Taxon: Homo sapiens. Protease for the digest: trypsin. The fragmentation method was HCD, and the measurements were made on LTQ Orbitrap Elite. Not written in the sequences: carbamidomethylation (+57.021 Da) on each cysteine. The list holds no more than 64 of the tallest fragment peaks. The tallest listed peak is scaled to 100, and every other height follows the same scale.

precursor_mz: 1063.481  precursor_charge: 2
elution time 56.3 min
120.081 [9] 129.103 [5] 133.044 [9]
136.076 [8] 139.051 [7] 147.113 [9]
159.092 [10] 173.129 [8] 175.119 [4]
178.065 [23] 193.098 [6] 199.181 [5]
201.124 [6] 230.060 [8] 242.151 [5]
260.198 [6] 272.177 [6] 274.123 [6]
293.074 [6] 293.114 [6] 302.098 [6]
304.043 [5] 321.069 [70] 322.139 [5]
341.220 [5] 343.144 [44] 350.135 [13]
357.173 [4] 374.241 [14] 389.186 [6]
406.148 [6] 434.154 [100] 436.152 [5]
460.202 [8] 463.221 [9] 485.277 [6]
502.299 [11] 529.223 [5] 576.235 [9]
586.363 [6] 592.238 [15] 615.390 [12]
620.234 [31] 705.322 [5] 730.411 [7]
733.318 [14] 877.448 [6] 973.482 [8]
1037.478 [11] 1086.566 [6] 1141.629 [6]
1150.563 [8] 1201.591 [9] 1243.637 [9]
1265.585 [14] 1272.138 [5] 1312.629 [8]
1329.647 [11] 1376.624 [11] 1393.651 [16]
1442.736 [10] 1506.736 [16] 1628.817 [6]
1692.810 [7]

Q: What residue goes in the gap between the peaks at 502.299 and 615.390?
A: The residue matching the gap of 113.091 is leucine or isoleucine (L/I), residue mass 113.084.

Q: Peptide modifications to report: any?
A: Yes, it has oxidation on M10.

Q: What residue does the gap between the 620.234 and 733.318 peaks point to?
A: A gap of 113.084 fits leucine or isoleucine (L/I), residue mass 113.084.

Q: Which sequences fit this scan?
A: CCLWIQDLCM[+15.9949]DLQNLK
How sure: 0.99
Runners-up: n/a

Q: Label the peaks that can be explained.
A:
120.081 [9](?) 129.103 [5](y1-H2O) 133.044 [9](a1)
136.076 [8](?) 139.051 [7](?) 147.113 [9](y1)
159.092 [10](immonium W) 173.129 [8](?) 175.119 [4](?)
178.065 [23](?) 193.098 [6](?) 199.181 [5](?)
201.124 [6](?) 230.060 [8](?) 242.151 [5](internal IQ)
260.198 [6](y2) 272.177 [6](?) 274.123 [6](internal CL)
293.074 [6](a2) 293.114 [6](?) 302.098 [6](?)
304.043 [5](?) 321.069 [70](b2) 322.139 [5](?)
341.220 [5](?) 343.144 [44](?) 350.135 [13](?)
357.173 [4](?) 374.241 [14](y3) 389.186 [6](?)
406.148 [6](?) 434.154 [100](b3) 436.152 [5](?)
460.202 [8](internal CLW) 463.221 [9](?) 485.277 [6](y4-NH3)
502.299 [11](y4) 529.223 [5](?) 576.235 [9](?)
586.363 [6](?) 592.238 [15](a4) 615.390 [12](y5)
620.234 [31](b4) 705.322 [5](a5) 730.411 [7](y6)
733.318 [14](b5) 877.448 [6](y7) 973.482 [8](y8-CH4SO)
1037.478 [11](y8) 1086.566 [6](y9-CH4SO) 1141.629 [6](?)
1150.563 [8](y9) 1201.591 [9](y10-CH4SO) 1243.637 [9](?)
1265.585 [14](y10) 1272.138 [5](?) 1312.629 [8](?)
1329.647 [11](y11-CH4SO) 1376.624 [11](y11-NH3) 1393.651 [16](y11)
1442.736 [10](y12-CH4SO) 1506.736 [16](y12) 1628.817 [6](y13-CH4SO)
1692.810 [7](y13)

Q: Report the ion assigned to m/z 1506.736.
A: Peak at m/z 1506.736, assigned y12: the last 12 residues (IQDLCMDLQNLK), charge 1+.